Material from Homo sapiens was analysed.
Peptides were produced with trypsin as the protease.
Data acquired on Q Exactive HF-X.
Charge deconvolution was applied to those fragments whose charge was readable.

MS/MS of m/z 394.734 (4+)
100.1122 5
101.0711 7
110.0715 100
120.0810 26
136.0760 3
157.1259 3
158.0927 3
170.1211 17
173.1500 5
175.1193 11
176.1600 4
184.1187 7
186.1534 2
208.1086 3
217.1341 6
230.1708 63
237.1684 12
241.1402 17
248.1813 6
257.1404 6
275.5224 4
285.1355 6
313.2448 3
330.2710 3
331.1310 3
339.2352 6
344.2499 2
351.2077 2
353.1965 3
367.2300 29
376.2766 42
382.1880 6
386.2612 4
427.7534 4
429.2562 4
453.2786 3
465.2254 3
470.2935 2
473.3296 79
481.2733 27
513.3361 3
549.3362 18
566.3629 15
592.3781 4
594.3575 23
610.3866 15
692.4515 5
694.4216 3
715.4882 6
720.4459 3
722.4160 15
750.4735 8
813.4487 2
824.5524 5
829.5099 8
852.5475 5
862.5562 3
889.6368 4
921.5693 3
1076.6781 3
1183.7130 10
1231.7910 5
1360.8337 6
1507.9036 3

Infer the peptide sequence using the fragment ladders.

In neutral form, the 4+ precursor at m/z 394.734 has a mass of 1574.907 Da.

y fragments, read from the C-terminus, starting with one water and one proton (19.018):
y1 376.2766: +357.2588 = K(+229.16)
y2 473.3296: +97.0530 = P
y3 610.3866: +137.0570 = H
Spacing between the final y ion and MH+: 965.53 = a gap of unknown composition

b series, read from the N-terminus, beginning at a proton (1.007):
b1 367.2300: +366.2227 = H with the terminal +229.16
b2 481.2733: +114.0433 = N
b3 594.3575: +113.0842 = L/I
b4 722.4160: +128.0585 = Q

Across the two ladders, b 722.4160 to the complement of y 610.3866: 244.12 = a gap, perhaps F + P, or L/I + M

Result: [TMT6plex]-HNLQ(244.12 Da)HPK[TMT6plex], incomplete where a mass is shown. Read L as L or I.

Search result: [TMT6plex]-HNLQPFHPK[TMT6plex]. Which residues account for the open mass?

- PF: calculated 244.121, observed 244.12
Total: 1574.909 Da calculated, 1574.907 Da from the precursor.

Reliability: 99%
Ion assignments: [(376.2766, "y1+"), (473.3296, "y2+"), (237.1684, "y2++"), (610.3866, "y3+"), (367.2300, "b1+"), (184.1187, "b1++"), (481.2733, "b2+"), (241.1402, "b2++"), (594.3575, "b3+"), (722.4160, "b4+"), (592.3781, "y3-H2O+"), (353.1965, "b4-NH3++"), (339.2352, "a1+"), (453.2786, "a2+"), (566.3629, "a3+"), (694.4216, "a4+"), (257.1404, "internal FH-CO"), (285.1355, "internal FH"), (382.1880, "internal PFH"), (101.0711, "Imm-Q"), (110.0715, "Imm-H"), (120.0810, "Imm-F"), (230.1708, "whole tag")]